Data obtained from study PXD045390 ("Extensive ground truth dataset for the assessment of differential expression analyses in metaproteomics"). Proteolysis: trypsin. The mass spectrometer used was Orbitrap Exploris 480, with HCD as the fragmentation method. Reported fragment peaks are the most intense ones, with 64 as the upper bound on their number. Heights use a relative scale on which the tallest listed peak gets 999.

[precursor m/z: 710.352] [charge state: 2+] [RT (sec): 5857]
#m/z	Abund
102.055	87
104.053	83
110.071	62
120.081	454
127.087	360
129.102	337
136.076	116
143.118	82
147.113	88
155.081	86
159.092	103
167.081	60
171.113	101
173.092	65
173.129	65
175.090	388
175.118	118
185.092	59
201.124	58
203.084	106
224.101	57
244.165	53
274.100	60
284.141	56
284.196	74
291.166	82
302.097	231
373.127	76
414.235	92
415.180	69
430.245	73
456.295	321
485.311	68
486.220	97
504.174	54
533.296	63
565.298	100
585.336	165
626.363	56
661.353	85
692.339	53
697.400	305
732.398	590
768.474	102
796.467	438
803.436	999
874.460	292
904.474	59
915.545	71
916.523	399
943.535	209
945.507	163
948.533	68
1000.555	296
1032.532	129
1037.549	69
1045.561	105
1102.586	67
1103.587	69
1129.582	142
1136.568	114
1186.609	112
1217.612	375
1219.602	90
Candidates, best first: {"AMN[+0.9840]GEIAFEPALR": "near certain, 99%"}
Mods: deamidation on N3
Molecular formula: C62H98N16O20S
Cleavages seen: 9 of 12
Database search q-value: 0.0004
Neutral mass: 1418.689 Da
Residues the ladder does not order: A1-M2, P10-L12
Matched peaks:
175.118: y1
456.295: y4
585.336: y5
732.398: y6
803.436: y7
916.523: y8
1045.561: y9
1102.586: y10
1217.612: y11
203.084: b2
504.174: b5
175.090: a2
302.097: internal N[+0.9840]GE
415.180: internal N[+0.9840]GEI
102.055: imm(E)
104.053: imm(M)
120.081: imm(F)
1103.587: y10 isotope